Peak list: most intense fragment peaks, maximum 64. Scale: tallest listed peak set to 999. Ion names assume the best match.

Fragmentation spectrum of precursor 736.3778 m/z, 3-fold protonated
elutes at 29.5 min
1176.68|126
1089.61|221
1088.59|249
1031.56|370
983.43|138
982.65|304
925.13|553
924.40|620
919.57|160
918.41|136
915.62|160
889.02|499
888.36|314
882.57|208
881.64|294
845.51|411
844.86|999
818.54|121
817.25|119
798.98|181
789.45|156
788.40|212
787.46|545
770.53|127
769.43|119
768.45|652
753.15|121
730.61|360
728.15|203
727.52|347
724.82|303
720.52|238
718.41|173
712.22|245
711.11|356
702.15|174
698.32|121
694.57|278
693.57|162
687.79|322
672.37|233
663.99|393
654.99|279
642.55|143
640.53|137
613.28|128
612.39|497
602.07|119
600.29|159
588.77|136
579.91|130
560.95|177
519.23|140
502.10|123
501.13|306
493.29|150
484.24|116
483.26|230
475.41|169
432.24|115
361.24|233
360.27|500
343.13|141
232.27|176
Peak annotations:
y_3 360.27
y_4 475.41
y_5 612.39
y_7 768.45
y_8 881.64
y_11 1176.68
y_11²⁺ 588.77
y_13²⁺ 711.11
y_15²⁺ 817.25
b_6 672.37
b_7 787.46
b_8 918.41
b_9 1031.56
b_10 1088.59
b_12²⁺ 663.99
b_13²⁺ 720.52
b_17²⁺ 924.40
b_19³⁺ 687.79
y_11-H2O²⁺ 579.91
b_12-H2O²⁺ 654.99
b_17-H2O²⁺ 915.62
y_9 or y_18²⁺ 982.65
p-H2O³⁺ 730.61
b_7+i 788.40
y_8+i 882.57
Best hit: RSMVTPDMIGHTIGVHDGRK [very strong]
Elemental formula: C92H155N31O28S2
Matched intensity: 47%
Bond coverage: 12 of 19
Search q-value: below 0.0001
Precursor neutral mass: 2206.112 Da

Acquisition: Derived from Cutibacterium granulosum DSM 20700. Proteins were cut into peptides with trypsin. Instrument: Orbitrap Fusion Lumos; fragmentation: CID. Fragment masses are of low resolution, good to about 0.5 m/z.